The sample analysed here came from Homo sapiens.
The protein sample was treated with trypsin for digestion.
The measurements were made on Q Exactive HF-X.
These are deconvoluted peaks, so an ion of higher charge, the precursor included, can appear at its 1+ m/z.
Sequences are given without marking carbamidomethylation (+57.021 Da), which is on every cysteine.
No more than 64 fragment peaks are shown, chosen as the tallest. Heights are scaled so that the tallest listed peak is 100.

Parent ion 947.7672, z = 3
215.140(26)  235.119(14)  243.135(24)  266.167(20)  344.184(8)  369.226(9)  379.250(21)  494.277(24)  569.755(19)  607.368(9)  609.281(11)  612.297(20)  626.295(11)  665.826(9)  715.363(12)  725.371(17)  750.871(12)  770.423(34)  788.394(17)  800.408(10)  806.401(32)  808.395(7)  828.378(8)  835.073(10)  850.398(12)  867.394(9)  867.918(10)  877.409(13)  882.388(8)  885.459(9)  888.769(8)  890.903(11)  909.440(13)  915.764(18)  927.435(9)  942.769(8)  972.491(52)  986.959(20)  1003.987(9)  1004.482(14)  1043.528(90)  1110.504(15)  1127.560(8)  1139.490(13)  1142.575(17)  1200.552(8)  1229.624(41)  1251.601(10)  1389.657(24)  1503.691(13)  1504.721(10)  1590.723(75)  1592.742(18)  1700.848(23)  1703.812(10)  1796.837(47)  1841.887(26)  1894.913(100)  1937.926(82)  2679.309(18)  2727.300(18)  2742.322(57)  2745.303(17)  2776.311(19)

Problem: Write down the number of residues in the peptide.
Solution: The peptide has 24 residues.

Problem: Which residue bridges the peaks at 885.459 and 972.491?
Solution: Taking the difference yields 87.032, in agreement with serine (S), residue mass 87.032.

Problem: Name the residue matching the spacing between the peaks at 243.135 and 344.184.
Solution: The separation is 101.049, consistent with threonine (T) at residue mass 101.048.

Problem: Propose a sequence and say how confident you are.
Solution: IETM(ox)NK(+4)S(ph)PHISNCSVASDYLDLDK(+4)
Posterior probability: 99%
Other candidates: nothing close

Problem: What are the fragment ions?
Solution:
  215.140 a2
  235.119 internal PH
  243.135 b2
  266.167 y2
  344.184 b3
  379.250 y3
  494.277 y4
  569.755 b9++
  607.368 y5
  626.295 b10++
  770.423 y6
  806.401 b7-H3PO4
  885.459 y7
  890.903 b15-H2O++
  972.491 y8
  1003.987 y18-H3PO4++
  1004.482 y18-H3PO4++ M+1
  1043.528 y9
  1110.504 y19-NH3++
  1142.575 y10
  1200.552 y21-H3PO4++
  1229.624 y11
  1389.657 y12
  1503.691 y13
  1590.723 y14
  1703.812 y15
  1937.926 y17

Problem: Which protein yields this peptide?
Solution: RAD51-associated protein 1 (RAD51AP1, Q96B01), residues 133 to 156.

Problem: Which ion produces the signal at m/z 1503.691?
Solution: The ion y13 accounts for m/z 1503.691: the last 13 residues (NCSVASDYLDLDK), charge 1+.

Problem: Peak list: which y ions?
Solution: y2, y3, y4, y5, y6, y7, y8, y9, y10, y11, y12, y13, y14, y15 and y17.